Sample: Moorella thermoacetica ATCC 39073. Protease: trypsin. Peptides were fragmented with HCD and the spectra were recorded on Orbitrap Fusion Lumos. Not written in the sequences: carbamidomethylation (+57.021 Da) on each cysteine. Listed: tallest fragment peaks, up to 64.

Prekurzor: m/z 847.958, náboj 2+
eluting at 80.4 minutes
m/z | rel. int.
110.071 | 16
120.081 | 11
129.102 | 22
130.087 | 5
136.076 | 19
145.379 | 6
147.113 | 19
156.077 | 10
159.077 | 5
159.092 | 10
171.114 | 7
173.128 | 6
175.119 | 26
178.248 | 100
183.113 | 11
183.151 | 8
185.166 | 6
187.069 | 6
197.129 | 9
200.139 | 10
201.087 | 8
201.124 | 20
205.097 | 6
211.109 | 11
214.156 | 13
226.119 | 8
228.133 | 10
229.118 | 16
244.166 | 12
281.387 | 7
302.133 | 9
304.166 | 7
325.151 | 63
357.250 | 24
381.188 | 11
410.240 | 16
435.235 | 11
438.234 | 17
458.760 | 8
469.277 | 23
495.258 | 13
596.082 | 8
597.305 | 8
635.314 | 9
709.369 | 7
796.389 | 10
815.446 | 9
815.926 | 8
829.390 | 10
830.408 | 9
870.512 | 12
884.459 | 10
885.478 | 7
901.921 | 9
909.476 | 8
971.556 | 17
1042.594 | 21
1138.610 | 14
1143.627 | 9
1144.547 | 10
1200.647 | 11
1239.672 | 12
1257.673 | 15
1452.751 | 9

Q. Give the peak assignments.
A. 147.11 is y1 +K; 357.25 is y3 +PL; 870.51 is y9; 971.56 is y10 +T; 1042.59 is y11 +A; 1143.63 is y12 +T; 1200.65 is y13 +G; 1257.67 is y14 +G; 211.11 is b2 +[-17.0265]-QV; 325.15 is b3 +N; 438.23 is b4 +L; 495.26 is b5 +G; 129.10 is y1-H2O; 130.09 is y1-NH3; 1239.67 is y14-H2O; 635.31 is b7-H2O; 183.11 is a2; 410.24 is a4; 228.13 is internal LGG

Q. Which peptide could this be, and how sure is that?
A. {"[-17.0265]-QVNLGGTATGTGLNAPLK": "99%"}

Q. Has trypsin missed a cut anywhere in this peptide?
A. Count: 0.

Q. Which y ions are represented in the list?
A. y1, y3, y9, y10, y11, y12, y13 and y14.

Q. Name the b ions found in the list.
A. b2, b3, b4 and b5.